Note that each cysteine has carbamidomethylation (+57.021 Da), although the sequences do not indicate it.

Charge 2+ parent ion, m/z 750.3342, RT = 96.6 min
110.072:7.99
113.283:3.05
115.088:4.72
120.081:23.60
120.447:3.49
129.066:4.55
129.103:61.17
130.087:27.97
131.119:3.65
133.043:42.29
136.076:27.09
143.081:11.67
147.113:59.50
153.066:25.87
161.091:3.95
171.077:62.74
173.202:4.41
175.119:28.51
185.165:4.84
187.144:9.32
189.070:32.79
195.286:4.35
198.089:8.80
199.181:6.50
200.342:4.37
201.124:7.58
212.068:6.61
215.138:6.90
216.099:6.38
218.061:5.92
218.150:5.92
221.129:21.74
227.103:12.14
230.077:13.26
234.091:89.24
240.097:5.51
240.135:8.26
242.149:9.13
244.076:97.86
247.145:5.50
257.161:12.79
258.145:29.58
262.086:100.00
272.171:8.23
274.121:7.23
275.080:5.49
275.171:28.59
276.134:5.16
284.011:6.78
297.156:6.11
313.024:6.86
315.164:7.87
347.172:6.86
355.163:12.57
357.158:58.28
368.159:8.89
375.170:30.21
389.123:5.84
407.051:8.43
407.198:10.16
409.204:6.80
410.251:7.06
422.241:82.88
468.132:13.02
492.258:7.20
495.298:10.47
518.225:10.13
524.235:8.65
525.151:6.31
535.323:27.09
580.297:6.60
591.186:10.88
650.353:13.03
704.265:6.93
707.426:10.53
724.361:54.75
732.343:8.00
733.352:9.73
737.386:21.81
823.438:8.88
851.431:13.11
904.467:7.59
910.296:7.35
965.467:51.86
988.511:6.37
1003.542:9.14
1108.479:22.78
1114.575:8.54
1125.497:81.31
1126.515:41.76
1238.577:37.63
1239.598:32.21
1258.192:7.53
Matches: {"CTICNNSDIFQK": "confident, 99%"}
Modified residues: only the fixed ones
Elemental formula: C61H98N18O22S2
Mass error: -0.4 ppm
Organism: Homo sapiens
Precursor neutral mass: 1498.654 Da
Stretches of unproven order: C1-T2
Matched peaks: 262.086 [b2], 244.076 [b2-H2O], 234.091 [a2], 422.241 [y3], 1125.497 [y9], 129.103 [y1-H2O], 147.113 [y1], 357.158 [b3-H2O], 965.467 [y8], 133.043 [a1], 1238.577 [y10], 375.170 [b3], 258.145 [y2-NH3], 275.171 [y2], 130.087 [y1-NH3], 535.323 [y4], 120.081 [imm. F], 1108.479 [y9-NH3], 737.386 [y6], 851.431 [y7], 650.353 [y5], 257.161 [y2-H2O], 187.144 [TI-CO internal], 274.121 [IC internal], 215.138 [TI internal], 347.172 [a3], 389.123 [CNN internal], 275.080 [CN internal], 276.134 [FQ internal]

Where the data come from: Sample from Homo sapiens. Conditions of this sample: strain: HEK293T; material: cells; method: Q Exactive, data-dependent MS/MS. Protease: trypsin. How were the ions fragmented? By HCD.